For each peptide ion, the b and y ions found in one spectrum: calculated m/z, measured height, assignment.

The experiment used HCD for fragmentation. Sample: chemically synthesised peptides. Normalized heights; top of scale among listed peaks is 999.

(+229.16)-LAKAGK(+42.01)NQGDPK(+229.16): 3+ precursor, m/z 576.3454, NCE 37
• 237.168 : 80 <y2++>
• 271.697 : 10 <b3++>
• 376.276 : 110 <y1+>
• 420.779 : 30 <b6++>
• 473.328 : 999 <y2+>
• 477.800 : 30 <b7++>
• 541.830 : 20 <b8++>
• 542.386 : 100 <b3+>
• 570.340 : 10 <b9++>
• 588.355 : 50 <y3+>
• 613.423 : 50 <b4+>
• 645.377 : 120 <y4+>
• 670.445 : 50 <b5+>
• 773.435 : 20 <y5+>
• 840.550 : 50 <b6+>
• 887.478 : 20 <y6+>
• 954.593 : 20 <b7+>

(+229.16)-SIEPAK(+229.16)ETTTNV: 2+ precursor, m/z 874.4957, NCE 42
• 232.129 : 40 <y2+>
• 317.202 : 999 <b1+>
• 333.177 : 10 <y3+>
• 430.286 : 420 <b2+>
• 542.842 : 90 <b6++>
• 559.329 : 639 <b3+>
• 607.363 : 120 <b7++>
• 656.382 : 90 <b4+>
• 657.887 : 70 <b8++>
• 708.411 : 50 <b9++>
• 727.419 : 90 <b5+>
• 758.935 : 30 <b10++>
• 815.956 : 30 <b11++>
• 1021.573 : 30 <y7+>
• 1092.610 : 10 <y8+>
• 1189.663 : 90 <y9+>
• 1318.705 : 10 <y10+>

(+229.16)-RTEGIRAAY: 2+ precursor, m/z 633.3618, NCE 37
• 182.081 : 470 <y1+>
• 253.118 : 180 <y2+>
• 337.195 : 80 <b4++>
• 386.271 : 350 <b1+>
• 393.737 : 60 <b5++>
• 471.788 : 889 <b6++>
• 480.257 : 70 <y4+>
• 507.306 : 320 <b7++>
• 542.825 : 649 <b8++>
• 593.341 : 80 <y5+>
• 616.362 : 619 <b3+>
• 650.362 : 779 <y6+>
• 673.383 : 180 <b4+>
• 779.405 : 270 <y7+>
• 786.467 : 320 <b5+>
• 880.452 : 999 <y8+>

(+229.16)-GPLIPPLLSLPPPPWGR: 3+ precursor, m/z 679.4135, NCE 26
• 175.119 : 30 <y1+>
• 306.666 : 20 <y5++>
• 355.193 : 60 <y6++>
• 403.719 : 519 <y7++>
• 497.328 : 30 <b3+>
• 610.413 : 789 <b4+>
• 612.325 : 40 <y5+>
• 709.378 : 80 <y6+>
• 713.914 : 60 <y13++>
• 806.431 : 999 <y7+>
• 917.602 : 90 <b7+>
• 1006.547 : 50 <y9+>
• 1117.718 : 30 <b9+>
• 1230.802 : 90 <b10+>

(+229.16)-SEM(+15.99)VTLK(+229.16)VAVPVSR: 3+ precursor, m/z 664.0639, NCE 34
• 175.119 : 999 <y1+>
• 446.245 : 333 <b2+>
• 458.272 : 666 <y4+>
• 599.398 : 666 <y9++>
• 628.378 : 999 <y6+>
• 632.373 : 333 <b7++>
• 649.922 : 333 <y10++>
• 717.426 : 333 <b9++>
• 766.960 : 333 <b10++>